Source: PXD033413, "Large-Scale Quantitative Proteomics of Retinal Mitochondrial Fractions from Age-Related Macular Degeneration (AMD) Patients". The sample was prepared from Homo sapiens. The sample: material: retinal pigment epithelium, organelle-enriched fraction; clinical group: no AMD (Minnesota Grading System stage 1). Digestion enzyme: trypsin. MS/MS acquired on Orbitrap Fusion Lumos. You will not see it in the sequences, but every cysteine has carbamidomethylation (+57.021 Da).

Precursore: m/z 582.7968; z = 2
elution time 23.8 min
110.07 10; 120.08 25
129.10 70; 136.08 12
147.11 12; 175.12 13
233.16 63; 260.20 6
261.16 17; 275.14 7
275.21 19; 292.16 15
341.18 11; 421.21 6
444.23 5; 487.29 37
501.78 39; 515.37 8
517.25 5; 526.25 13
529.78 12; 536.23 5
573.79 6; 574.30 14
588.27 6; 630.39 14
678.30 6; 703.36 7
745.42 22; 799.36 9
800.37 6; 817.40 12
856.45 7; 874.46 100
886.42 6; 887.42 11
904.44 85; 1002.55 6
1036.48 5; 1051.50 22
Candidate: IFSNTDPDKK
P(correct): 99%
Modifications: none
Mass error: -2.8 ppm
Explained intensity: 56%
Backbone bonds with an ion: 7 of 9
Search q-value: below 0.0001
Precursor neutral mass: 1163.579 Da
Order not fixed by the main ion series: T5-D6, P7-D8
Assigned peaks: 147.11 y1, 275.21 y2, 487.29 y4, 703.36 y6, 817.40 y7, 904.44 y8, 1051.50 y9, 526.25 y9++, 261.16 b2, 678.30 b6, 129.10 y1-H2O, 800.37 y7-NH3, 886.42 y8-H2O, 517.25 y9-H2O++, 233.16 a2, 573.79 prec-H2O++, 341.18 internal PDK, 120.08 immonium F